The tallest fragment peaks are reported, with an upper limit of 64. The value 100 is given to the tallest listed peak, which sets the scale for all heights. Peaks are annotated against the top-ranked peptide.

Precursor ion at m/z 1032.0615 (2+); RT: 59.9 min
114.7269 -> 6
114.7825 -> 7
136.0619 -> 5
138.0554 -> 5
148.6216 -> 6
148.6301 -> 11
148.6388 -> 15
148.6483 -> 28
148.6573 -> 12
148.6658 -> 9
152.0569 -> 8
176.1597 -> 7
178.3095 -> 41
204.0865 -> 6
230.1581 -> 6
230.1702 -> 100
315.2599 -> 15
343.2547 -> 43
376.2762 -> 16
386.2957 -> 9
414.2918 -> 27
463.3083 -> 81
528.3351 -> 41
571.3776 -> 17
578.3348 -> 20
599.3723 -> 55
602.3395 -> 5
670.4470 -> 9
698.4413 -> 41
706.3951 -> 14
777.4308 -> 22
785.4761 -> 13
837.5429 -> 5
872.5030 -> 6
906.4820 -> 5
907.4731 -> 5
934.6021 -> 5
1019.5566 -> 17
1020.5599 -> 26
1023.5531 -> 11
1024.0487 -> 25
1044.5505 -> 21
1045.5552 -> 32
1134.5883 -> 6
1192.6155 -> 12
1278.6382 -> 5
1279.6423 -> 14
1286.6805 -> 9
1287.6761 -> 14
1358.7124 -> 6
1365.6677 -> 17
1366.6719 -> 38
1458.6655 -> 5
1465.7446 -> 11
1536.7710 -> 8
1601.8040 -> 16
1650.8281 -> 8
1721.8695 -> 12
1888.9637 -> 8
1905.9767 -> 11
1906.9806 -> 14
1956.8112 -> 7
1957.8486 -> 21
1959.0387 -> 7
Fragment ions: 376.2762 [y1 +K(tmt)], 463.3083 [y2 +S], 578.3348 [y3 +D], 706.3951 [y4 +Q], 777.4308 [y5 +A], 906.4820 [y6 +E], 1019.5566 [y7 +L], 1134.5883 [y8 +D], 1278.6382 [y10 +SG], 1365.6677 [y11 +S], 343.2547 [b1 +(tmt)-L], 414.2918 [b2 +A], 528.3351 [b3 +N], 599.3723 [b4 +A], 698.4413 [b5 +V], 785.4761 [b6 +S], 872.5030 [b7 +S], 1044.5505 [b9 +GD], 1286.6805 [b11 +LE], 315.2599 [a1], 386.2957 [a2], 571.3776 [a4], 670.4470 [a5], 230.1702 [tag ion], 1287.6761 [b11 isotope]
Best candidate: (tmt)-LANAVSSGDLEAQDSK(tmt) (0.99)
PTMs: a TMT 6/10/11-plex tag on the N-terminus and a TMT 6/10/11-plex tag on K16 | Monoisotopic mass: 2062.0948 Da | Error: +6.6 ppm | Order taken from the database: none

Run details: organism=Arabidopsis thaliana. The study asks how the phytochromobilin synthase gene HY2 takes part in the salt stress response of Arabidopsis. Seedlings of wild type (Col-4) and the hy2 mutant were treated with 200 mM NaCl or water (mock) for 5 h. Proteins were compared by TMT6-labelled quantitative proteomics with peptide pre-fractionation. Recorded for this sample: strain: Col-4; material: seedlings; genotype: wild type; medium: half-strength Murashige and Skoog, 1% sucrose, agar; fraction: 5. Proteins were proteolysed with trypsin. Fragment spectra were generated by HCD and measured on Orbitrap Fusion Lumos.